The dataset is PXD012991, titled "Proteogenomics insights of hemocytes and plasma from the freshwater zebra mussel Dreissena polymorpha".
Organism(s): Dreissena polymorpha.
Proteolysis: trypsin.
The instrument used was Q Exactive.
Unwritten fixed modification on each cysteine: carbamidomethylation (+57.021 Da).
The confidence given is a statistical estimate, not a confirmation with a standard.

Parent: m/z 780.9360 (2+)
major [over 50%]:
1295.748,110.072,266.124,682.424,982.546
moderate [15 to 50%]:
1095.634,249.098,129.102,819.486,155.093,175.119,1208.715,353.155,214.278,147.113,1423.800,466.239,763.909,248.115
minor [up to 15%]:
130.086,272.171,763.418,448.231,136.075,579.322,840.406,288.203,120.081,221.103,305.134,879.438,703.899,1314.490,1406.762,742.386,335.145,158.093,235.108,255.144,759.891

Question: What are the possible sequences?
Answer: HQSIIYHPSLLPR
Posterior probability: 0.99

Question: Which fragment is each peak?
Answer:
110.072,imm(H)
136.075,imm(Y)
158.093,y1-NH3
175.119,y1
248.115,b2-H2O
249.098,b2-NH3
255.144,y2-NH3
266.124,b2
272.171,y2
335.145,b3-H2O
353.155,b3
448.231,b4-H2O
466.239,b4
579.322,b5
682.424,y6
703.899,y12-NH3^2
742.386,b6
819.486,y7
879.438,b7
982.546,y8
1095.634,y9
1208.715,y10
1295.748,y11
1406.762,y12-NH3
1423.800,y12

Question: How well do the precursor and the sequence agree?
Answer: The m/z should be 780.9359 in theory, so the error is +0.1 ppm.

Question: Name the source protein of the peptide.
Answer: formyltetrahydrofolate dehydrogenase (DPMN_000340, A0A9D4RPE9), residues 379 to 391.